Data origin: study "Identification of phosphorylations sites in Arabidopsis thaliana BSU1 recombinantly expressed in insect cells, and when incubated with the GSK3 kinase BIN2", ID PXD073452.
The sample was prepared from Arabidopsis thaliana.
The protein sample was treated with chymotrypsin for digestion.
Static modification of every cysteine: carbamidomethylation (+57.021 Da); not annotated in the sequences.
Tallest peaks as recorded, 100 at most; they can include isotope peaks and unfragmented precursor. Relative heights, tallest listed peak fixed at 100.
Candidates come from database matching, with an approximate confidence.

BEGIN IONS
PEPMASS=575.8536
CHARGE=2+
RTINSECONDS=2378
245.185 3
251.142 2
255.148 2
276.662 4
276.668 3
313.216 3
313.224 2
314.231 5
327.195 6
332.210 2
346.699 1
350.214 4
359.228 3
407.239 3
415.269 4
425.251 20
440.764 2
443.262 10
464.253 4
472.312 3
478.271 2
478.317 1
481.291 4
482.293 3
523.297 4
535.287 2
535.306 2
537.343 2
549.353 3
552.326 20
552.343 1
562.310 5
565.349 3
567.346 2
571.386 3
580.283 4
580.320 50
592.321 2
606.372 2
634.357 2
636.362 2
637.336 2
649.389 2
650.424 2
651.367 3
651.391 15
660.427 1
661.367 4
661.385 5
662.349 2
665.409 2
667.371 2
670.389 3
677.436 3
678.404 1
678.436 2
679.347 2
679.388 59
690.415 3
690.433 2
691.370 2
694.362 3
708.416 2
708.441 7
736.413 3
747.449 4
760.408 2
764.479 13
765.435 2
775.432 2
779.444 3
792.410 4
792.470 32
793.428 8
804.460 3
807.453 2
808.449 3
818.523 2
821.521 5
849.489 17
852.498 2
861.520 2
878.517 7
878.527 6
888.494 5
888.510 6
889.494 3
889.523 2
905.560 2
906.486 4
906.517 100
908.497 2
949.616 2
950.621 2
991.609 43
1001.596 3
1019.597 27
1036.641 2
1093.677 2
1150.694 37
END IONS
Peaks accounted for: 245.185 y(2) +IL, 359.228 y(4) +GG, 472.312 y(5) +I, 571.386 y(6) +V, 708.441 y(7) +H, 821.521 y(8) +L, 949.616 y(9) +K, 1036.641 y(10) +S, 1093.677 y(11) +G, 443.262 b(5), 580.320 b(6) +H, 679.388 b(7) +V, 792.470 b(8) +I, 849.489 b(9) +G, 425.251 b(9)^2+, 906.517 b(10) +G, 1019.597 b(11) +I, 562.310 b(6)-H2O, 661.385 b(7)-H2O, 888.510 b(10)-H2O, 1001.596 b(11)-H2O, 552.326 a(6), 651.391 a(7), 764.479 a(8), 878.517 a(10), 991.609 a(11), 567.346 p-NH3^2+, 1150.694 p, 407.239 int. HVIG, 950.621 y(9) M+1
Possible sequences:
#1 GGSKLHVIGGIL - 0.99
Mods: none
Chemical formula: C52H91N15O14
Precursor error: +4.9 ppm
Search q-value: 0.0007
Measured neutral mass: 1149.693 Da